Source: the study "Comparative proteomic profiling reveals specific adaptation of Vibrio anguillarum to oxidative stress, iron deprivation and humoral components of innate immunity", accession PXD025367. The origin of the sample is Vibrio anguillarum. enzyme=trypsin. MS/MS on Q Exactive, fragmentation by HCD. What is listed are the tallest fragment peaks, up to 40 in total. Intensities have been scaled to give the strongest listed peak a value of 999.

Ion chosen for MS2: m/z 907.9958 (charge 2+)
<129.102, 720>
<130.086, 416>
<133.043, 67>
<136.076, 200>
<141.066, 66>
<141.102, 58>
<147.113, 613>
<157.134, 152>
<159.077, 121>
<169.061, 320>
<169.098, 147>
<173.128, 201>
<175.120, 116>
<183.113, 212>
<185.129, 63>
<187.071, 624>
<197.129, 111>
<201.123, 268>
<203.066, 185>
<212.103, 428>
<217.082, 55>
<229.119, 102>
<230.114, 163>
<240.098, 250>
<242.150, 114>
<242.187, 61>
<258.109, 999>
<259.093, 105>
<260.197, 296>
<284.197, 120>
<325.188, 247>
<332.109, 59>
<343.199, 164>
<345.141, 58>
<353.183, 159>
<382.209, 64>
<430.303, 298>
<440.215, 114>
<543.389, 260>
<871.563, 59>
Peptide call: EGALSDEEIQTVLGLIK 90%
Molecular formula: C79H135N19O29 | Explained intensity: 83% | Neutral mass: 1813.977 Da
What each peak is: 129.102 (y1-H2O) | 130.086 (y1-NH3) | 147.113 (y1) | 157.134 (int AL-CO) | 159.077 (a2) | 169.061 (b2-H2O) | 173.128 (int LS-CO) | 183.113 (int LS-H2O) | 185.129 (int AL) | 187.071 (b2) | 201.123 (int LS) | 203.066 (int SD) | 230.114 (a3) | 240.098 (b3-H2O) | 242.150 (int IQ) | 242.187 (y2-H2O) | 258.109 (b3) | 259.093 (int EE) | 260.197 (y2) | 284.197 (int LGL) | 325.188 (int IQT-H2O) | 332.109 (int SDE) | 343.199 (int IQT) | 353.183 (b4-H2O) | 430.303 (y4) | 440.215 (b5-H2O) | 543.389 (y5) | 871.563 (y8)